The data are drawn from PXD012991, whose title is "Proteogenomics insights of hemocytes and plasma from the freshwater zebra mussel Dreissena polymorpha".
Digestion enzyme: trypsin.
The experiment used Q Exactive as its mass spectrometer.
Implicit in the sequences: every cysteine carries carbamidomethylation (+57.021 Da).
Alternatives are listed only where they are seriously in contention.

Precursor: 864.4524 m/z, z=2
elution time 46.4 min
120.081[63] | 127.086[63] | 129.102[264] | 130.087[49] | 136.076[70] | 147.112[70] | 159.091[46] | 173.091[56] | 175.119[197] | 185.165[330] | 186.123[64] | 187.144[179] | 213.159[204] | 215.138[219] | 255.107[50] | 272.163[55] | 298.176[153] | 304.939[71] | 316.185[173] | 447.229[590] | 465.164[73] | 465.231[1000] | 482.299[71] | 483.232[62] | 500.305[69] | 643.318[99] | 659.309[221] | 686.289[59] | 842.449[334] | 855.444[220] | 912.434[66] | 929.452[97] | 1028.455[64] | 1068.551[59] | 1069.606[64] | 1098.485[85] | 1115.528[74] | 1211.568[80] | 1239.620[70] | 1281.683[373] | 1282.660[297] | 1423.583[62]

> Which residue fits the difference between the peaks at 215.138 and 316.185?
The gap amounts to 101.047; the matching residue is threonine (T) at residue mass 101.048.

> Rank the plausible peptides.
1. TLTIALADGGRPDNTGR	confident, 99%

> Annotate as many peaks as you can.
175.119  y1
447.229  y4
659.309  y6
929.452  y9
465.231  y9 2+
1115.528  y11
215.138  b2
316.185  b3
500.305  b5
1069.606  b11
1281.683  b13
912.434  y9-NH3
1098.485  y11-NH3
1211.568  y12-NH3
298.176  b3-H2O
482.299  b5-H2O
187.144  a2
855.444  p-H2O 2+
483.232  int RPDN

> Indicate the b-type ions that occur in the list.
b2, b3, b5, b11 and b13.

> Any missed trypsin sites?
No missed sites.

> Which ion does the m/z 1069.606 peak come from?
m/z 1069.606 is identified as b11, representing the first 11 residues (TLTIALADGGR), charge 1+.